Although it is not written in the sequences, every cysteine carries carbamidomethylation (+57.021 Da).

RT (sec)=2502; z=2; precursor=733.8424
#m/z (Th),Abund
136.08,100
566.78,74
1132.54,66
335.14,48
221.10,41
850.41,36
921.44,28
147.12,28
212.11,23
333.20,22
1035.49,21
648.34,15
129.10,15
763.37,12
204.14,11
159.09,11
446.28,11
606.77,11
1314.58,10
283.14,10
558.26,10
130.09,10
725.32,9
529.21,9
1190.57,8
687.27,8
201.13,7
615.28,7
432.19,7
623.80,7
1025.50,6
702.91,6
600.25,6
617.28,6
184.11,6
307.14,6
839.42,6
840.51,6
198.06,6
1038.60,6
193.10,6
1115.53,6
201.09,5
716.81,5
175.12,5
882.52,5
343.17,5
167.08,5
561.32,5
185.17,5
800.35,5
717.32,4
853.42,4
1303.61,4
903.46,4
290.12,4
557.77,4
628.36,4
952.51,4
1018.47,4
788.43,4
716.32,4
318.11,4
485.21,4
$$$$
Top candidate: YGNPNASDSDLWK
Estimated probability: 99%
PTMs: none | Molecular formula: C64H91N17O23 | Monoisotopic mass: 1465.6474 Da | Error: +15.6 ppm | Backbone bonds with an ion: 12 of 12 | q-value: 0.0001 | Neutral mass: 1465.670 Da
Assigned peaks: 129.10 [y1-H2O] | 130.09 [y1-NH3] | 136.08 [Imm-Y] | 147.12 [y1] | 159.09 [Imm-W] | 184.11 [internal NP-CO] | 193.10 [a2] | 212.11 [internal NP] | 221.10 [b2] | 283.14 [internal PNA] | 307.14 [a3] | 318.11 [b3-NH3] | 333.20 [y2] | 335.14 [b3] | 432.19 [b4] | 446.28 [y3] | 485.21 [internal PNASD] | 529.21 [b5-NH3] | 557.77 [y10-H2O++] | 558.26 [y10-NH3++] | 561.32 [y4] | 566.78 [y10++] | 600.25 [b6-NH3] | 615.28 [y11-NH3++] | 617.28 [b6] | 623.80 [y11++] | 648.34 [y5] | 725.32 [p-NH3++] | 763.37 [y6] | 850.41 [y7] | 921.44 [y8] | 1018.47 [y9-NH3] | 1035.49 [y9] | 1115.53 [y10-NH3] | 1132.54 [y10] | 1303.61 [y12]

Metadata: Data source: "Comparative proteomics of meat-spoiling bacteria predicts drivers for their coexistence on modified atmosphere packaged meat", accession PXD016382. The proteins underwent trypsin digestion. Tandem mass spectra were obtained on Q Exactive HF-X by means of HCD fragmentation.